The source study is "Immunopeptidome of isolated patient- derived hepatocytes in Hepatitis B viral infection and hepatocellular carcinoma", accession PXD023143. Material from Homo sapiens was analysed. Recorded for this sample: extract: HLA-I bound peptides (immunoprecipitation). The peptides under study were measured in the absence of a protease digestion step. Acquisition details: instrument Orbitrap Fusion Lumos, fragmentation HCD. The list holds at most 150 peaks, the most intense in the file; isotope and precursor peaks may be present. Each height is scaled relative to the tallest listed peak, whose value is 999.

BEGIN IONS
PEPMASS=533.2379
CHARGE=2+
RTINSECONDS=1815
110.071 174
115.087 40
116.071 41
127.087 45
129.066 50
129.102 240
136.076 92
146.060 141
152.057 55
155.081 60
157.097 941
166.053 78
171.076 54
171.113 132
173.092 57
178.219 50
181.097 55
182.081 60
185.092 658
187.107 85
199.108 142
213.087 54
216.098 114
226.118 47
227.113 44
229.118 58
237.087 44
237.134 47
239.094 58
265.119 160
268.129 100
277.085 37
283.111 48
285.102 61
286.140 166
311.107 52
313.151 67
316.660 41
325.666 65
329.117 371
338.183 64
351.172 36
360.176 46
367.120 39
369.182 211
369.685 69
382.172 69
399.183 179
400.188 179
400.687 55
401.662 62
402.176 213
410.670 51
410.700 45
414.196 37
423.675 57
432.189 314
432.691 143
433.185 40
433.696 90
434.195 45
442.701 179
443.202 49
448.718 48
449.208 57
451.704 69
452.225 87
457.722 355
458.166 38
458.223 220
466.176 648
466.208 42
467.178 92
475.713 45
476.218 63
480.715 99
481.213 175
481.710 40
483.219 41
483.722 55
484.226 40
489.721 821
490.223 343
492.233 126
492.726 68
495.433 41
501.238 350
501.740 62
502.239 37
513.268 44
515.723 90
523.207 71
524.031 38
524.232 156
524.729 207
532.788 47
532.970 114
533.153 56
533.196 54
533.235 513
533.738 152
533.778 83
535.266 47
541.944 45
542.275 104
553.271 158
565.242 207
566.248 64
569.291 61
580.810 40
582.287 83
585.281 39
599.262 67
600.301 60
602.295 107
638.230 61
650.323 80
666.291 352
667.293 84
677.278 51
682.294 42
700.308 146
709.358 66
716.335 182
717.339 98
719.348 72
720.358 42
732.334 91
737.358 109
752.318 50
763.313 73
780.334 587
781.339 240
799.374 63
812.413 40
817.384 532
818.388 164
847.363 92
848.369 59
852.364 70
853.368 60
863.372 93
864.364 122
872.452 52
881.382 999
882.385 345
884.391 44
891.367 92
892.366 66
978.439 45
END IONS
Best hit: SPTNTVHM[+15.9949]Y
Chance of being right: 99%
PTMs: oxidation on M8
Formula: C45H68N12O16S
Precursor mass error: +1.5 ppm
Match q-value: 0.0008
Source protein: Ubiquitin carboxyl-terminal hydrolase 8 (USP8, P40818)
Species: Homo sapiens
Stretches of unproven order: none
Ions assigned:
110.071 → H immonium
136.076 → Y immonium
157.097 → a2
171.113 → PT-CO internal
181.097 → PT-H2O internal
182.081 → y1
185.092 → b2
199.108 → PT internal
216.098 → TN internal
237.134 → VH internal
265.119 → y2-CH4SO
268.129 → b3-H2O
285.102 → HM[+15.9949] internal
286.140 → b3
311.107 → y2-H2O
313.151 → PTN internal
329.117 → y2
338.183 → TVH internal
360.176 → b7-H2O 2+
369.182 → b7 2+
369.685 → b7 2+ isotope
382.172 → b4-H2O
402.176 → y3-CH4SO
414.196 → PTNT internal
432.189 → y7-H2O 2+
432.691 → y7-H2O 2+ isotope
442.701 → b8 2+
443.202 → b8 2+ isotope
452.225 → NTVH internal
457.722 → y8-CH4SO 2+
458.223 → y8-CH4SO 2+ isotope
466.176 → y3
467.178 → y3 isotope
480.715 → y8-H2O 2+
481.213 → y8-NH3 2+
483.219 → b5-H2O
489.721 → y8 2+
490.223 → y8 2+ isotope
501.238 → p-CH4SO 2+
501.740 → p-CH4SO 2+ isotope
502.239 → p-CH4SO 2+ 2nd isotope
513.268 → PTNTV internal
524.232 → p-H2O 2+
524.729 → p-NH3 2+
533.235 → p 2+
533.738 → p 2+ isotope
565.242 → y4
566.248 → y4 isotope
582.287 → b6-H2O
600.301 → b6
602.295 → y5-CH4SO
650.323 → PTNTVH internal
666.291 → y5
667.293 → y5 isotope
709.358 → a7
716.335 → y6-CH4SO
717.339 → y6-CH4SO isotope
719.348 → b7-H2O
720.358 → b7-H2O isotope
737.358 → b7
763.313 → y6-NH3
780.334 → y6
781.339 → y6 isotope
817.384 → y7-CH4SO
818.388 → y7-CH4SO isotope
863.372 → y7-H2O
864.364 → y7-NH3
881.382 → y7
882.385 → y7 isotope
884.391 → b8
978.439 → y8